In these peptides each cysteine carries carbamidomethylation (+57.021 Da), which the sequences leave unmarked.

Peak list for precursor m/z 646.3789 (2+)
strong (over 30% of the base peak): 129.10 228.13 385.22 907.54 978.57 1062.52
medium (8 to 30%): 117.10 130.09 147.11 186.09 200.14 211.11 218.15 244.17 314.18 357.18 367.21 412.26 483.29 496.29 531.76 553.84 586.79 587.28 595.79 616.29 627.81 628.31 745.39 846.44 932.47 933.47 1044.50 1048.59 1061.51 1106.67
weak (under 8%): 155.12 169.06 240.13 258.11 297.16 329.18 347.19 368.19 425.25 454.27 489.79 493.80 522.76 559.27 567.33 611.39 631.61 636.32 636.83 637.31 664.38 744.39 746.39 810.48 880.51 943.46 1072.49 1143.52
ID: GQKAPAQKAPAPK
Chance of being right: 0.99
Other contenders: -
Modifications: none; Elemental formula: C57H98N18O16; Theoretical neutral mass: 1290.7408 Da; Bond coverage: 9 of 12; Protein match: Large ribosomal subunit protein eL14 (RPL14, P50914); Position in protein: 197-209
Peak identities:
  129.10 y_1-H2O
  130.09 y_1-NH3
  147.11 y_1
  169.06 b_2-NH3
  186.09 b_2
  200.14 internal KA
  240.13 internal APA
  244.17 y_2
  297.16 b_3-NH3
  314.18 b_3
  367.21 b_4-H2O
  368.19 b_4-NH3
  385.22 b_4
  412.26 y_4
  425.25 internal QKAP
  454.27 y_9++
  483.29 y_5
  489.79 y_10++
  496.29 internal PAQKA
  553.84 y_11++
  611.39 y_6
  810.48 y_8
  880.51 b_9
  907.54 y_9
  978.57 y_10
  1048.59 b_11
  1106.67 y_11

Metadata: In terms of species, the sample is from Homo sapiens. How were the ions fragmented? By HCD.